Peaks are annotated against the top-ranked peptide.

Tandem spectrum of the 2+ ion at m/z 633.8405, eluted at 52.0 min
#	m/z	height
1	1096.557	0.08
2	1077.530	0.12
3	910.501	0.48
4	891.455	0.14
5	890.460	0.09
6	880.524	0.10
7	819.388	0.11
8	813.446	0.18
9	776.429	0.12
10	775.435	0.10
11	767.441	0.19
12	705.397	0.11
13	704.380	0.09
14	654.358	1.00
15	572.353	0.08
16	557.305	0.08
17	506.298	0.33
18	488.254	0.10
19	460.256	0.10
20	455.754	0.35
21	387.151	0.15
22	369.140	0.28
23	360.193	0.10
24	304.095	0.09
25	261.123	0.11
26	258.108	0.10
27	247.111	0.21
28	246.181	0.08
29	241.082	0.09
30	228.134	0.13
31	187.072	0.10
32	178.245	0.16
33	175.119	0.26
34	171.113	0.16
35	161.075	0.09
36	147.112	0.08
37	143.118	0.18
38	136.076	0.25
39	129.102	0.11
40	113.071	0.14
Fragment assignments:
175.119  y1 +R
460.256  y4 +AVD
557.305  y5 +P
654.358  y6 +P
767.441  y7 +L
880.524  y8 +L
387.151  b3 +EEQ
241.082  b2-H2O
369.140  b3-H2O
Plausible peptides:
  EEQLLPPAVDR 99%
Calculated monoisotopic mass: 1265.6616 Da | Bonds covered: 6 of 10 | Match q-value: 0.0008

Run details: This sample is of Moorella thermoacetica ATCC 39073 origin. Sample details: strain: ATCC 39073. The protease used was trypsin. Instrument = Orbitrap Fusion Lumos; fragmentation = HCD.